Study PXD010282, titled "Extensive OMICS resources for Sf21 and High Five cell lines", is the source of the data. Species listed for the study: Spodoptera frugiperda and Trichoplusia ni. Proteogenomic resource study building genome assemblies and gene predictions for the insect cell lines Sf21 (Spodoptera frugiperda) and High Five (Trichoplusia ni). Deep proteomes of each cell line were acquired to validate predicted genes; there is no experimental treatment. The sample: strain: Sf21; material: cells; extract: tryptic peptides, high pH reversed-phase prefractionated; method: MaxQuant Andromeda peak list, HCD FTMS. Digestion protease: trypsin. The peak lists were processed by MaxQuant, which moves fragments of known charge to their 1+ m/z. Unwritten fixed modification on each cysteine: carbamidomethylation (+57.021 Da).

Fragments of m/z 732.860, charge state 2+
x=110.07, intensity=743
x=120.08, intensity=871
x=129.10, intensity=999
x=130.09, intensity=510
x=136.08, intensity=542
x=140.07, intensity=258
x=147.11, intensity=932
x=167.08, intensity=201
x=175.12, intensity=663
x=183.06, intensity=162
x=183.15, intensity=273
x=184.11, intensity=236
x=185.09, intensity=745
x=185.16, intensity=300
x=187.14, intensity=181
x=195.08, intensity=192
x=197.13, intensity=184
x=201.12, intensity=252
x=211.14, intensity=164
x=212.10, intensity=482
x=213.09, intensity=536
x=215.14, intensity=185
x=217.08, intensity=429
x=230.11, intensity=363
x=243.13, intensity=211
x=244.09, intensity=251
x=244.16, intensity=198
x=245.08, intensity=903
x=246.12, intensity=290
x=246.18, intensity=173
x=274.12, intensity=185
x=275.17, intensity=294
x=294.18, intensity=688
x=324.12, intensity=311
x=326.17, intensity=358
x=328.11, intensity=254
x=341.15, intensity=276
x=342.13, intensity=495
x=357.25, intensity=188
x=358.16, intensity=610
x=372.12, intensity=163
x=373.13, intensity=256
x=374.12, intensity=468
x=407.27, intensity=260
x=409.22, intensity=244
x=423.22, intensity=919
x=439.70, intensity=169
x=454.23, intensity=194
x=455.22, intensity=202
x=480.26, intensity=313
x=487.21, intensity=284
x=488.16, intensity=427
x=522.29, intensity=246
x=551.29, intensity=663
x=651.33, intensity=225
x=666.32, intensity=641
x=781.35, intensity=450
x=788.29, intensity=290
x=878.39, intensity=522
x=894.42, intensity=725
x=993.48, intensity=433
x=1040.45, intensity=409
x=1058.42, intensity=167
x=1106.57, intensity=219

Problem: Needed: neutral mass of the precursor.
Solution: Using (m/z − 1.00728) × 2, the mass is 1463.705 Da.

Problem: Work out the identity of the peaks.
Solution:
147.11 → y_1
294.18 → y_2
407.27 → y_3
522.29 → y_4
651.33 → y_5
894.42 → y_7
993.48 → y_8
1106.57 → y_9
230.11 → b_2
129.10 → y_1-H2O
130.09 → y_1-NH3
212.10 → b_2-H2O
213.09 → b_2-NH3
341.15 → b_3-H2O
342.13 → b_3-NH3
454.23 → b_4-H2O
455.22 → b_4-NH3
1040.45 → b_9-H2O
358.16 → int(EDI)
374.12 → int(EED)
487.21 → int(EEDI)
488.16 → int(NEED)
120.08 → imm F

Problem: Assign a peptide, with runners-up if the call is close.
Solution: QTELVNEEDIFK
P(correct): 0.90

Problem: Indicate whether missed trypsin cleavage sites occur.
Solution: Count: 0.

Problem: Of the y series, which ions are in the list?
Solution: y1, y2, y3, y4, y5, y7, y8 and y9.